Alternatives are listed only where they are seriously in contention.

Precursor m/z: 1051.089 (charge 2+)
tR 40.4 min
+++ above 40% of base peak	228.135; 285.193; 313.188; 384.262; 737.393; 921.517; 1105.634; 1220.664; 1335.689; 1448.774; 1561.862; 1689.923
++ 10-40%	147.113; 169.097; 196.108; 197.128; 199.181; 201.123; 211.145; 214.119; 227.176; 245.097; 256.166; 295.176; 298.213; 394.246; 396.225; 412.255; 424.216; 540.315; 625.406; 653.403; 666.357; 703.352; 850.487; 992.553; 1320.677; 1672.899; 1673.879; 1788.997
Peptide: (+27.99)-KGVVQILDDLAALAYREAK (90%)
Mods: formylation on the N-terminus
Intensity explained: 84%
Bonds covered: 14 of 18
Measured neutral mass: 2100.163 Da
Peak assignments: y1 147.113, b2-H2O 196.108, int(IL-CO) 199.181, y2-NH3 201.123, b2 214.119, int(IL) 227.176, int(VQ) 228.135, int(GVV) 256.166, a3 285.193, b3-H2O 295.176, b3 313.188, a4 384.262, b4-H2O 394.246, b4 412.255, b5 540.315, a6 625.406, b6 653.403, y5 666.357, y6 737.393, y7 850.487, y8 921.517, y9 992.553, y10 1105.634, y11 1220.664, y12 1335.689, y13 1448.774, y14 1561.862, y15-NH3 1672.899, y15 1689.923, y16 1788.997

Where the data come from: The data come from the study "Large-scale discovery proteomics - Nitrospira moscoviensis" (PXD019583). Sample source (organism): Nitrospira moscoviensis. Conditions of this sample: strain: M-1; genome: NZ_CP011801.1; material: cells; medium: NOB mineral salts medium with nitrite; setting: membrane bioreactor, steady state; extract: membrane protein fraction (DDM solubilised). Digestion: trypsin. The instrument used was Q Exactive.